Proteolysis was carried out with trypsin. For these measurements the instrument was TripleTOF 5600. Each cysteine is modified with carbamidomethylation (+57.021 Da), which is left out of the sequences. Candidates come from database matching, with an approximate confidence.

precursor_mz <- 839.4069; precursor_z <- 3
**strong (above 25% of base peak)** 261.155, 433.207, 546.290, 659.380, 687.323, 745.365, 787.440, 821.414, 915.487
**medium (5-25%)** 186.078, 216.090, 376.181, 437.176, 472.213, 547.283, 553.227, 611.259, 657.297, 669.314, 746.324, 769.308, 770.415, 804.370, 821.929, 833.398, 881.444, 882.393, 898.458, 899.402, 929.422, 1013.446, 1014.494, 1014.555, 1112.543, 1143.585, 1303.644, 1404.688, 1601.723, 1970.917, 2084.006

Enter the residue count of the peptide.
23 residues long.

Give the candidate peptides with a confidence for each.
1) GQNTAGQEINVTCEVQQLLGN[Deamidated]NK - good

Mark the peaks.
y2 = 261.155, y3 = 376.181, y4 = 433.207, y5 = 546.290, y6 = 659.380, y7 = 787.440, y8 = 915.487, y9 = 1014.555, y10 = 1143.585, y11 = 1303.644, y12 = 1404.688, b5 = 472.213, b7 = 657.297, b10 = 1013.446, b11 = 1112.543, b15 = 1601.723, b18 = 1970.917, b19 = 2084.006, y7-NH3 = 770.415, y8-NH3 = 898.458, y18-NH3 2+ = 1014.494, b8-NH3 = 769.308, b9-NH3 = 882.393, p-H2O 3+ = 833.398

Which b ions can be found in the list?
b5, b7, b10, b11, b15, b18 and b19.

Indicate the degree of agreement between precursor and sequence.
Calc. m/z 839.4064, error +0.6 ppm.

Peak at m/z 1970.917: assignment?
The ion at m/z 1970.917 is b18, corresponding to the first 18 residues (GQNTAGQEINVTCEVQQL), charge 1+.

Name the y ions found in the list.
y2, y3, y4, y5, y6, y7, y8, y9, y10, y11 and y12.